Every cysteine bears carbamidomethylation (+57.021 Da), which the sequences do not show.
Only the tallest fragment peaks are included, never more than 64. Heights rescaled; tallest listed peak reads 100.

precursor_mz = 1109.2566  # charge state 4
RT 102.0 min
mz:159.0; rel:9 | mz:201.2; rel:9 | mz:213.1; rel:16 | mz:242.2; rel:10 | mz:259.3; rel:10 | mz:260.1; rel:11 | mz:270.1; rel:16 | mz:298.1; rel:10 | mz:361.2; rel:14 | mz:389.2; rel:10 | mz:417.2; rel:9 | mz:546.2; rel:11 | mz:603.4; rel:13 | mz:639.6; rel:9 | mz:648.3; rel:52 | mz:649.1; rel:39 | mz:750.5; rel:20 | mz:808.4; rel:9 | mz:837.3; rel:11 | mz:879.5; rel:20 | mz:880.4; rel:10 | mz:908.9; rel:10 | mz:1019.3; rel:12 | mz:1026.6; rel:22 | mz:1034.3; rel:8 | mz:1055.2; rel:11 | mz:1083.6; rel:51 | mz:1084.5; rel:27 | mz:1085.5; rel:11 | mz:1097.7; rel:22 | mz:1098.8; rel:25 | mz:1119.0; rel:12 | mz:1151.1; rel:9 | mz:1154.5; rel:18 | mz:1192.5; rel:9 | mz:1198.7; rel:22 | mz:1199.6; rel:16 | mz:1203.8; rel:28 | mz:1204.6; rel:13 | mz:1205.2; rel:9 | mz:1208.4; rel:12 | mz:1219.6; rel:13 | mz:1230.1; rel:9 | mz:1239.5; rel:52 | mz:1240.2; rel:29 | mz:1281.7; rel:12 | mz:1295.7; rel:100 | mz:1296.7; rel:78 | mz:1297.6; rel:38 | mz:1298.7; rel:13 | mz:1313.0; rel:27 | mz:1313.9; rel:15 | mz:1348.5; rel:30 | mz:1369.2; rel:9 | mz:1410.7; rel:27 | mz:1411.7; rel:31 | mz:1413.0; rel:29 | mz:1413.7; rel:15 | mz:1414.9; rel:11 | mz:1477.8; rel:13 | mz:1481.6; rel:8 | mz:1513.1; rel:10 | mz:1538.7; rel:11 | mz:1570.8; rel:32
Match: LKPESM(+15.99)YETWEDDMDGIHIVAFAEEADPDGFEFLETLK
Match confidence: 75%
Close rivals: LKPESMYETWEDDM(+15.99)DGIHIVAFAEEADPDGFEFLETLK, probability 20%
The site of the modification is ambiguous.
From protein: Calsequestrin-1 (CASQ1, P31415); Residues: 267-304; Neutral mass: 4432.997 Da
Explained peaks (top candidate):
y3: 361.2
y5: 603.4
y6: 750.5
y7: 879.5
y8: 1026.6
y9: 1083.6
y10: 1198.7
y11: 1295.7
y11++: 648.3
y12: 1410.7
b2: 242.2
b10: 1281.7
b18++: 1097.7
b20++: 1203.8
b21++: 1239.5
b22++: 1313.0
b23++: 1348.5
b24++: 1413.0
b21-H2O++: 1230.1
y27++ or b26++: 1513.1
W immonium: 159.0
y7 isotope: 880.4
y9 isotope: 1084.5
y10 isotope: 1199.6
y11 isotope: 1296.7

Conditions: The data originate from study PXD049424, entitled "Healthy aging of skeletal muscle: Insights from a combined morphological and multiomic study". The sample material stems from Homo sapiens. The sample: material: skeletal muscle biopsy; clinical group: healthy (no neuromuscular disorder); extract: whole tissue protein lysate, tryptic digest. Protease for the digest: trypsin. Tandem mass spectra were obtained on Orbitrap Fusion Lumos by means of HCD fragmentation. Fragments were measured at unit resolution, so match them within 0.5 m/z.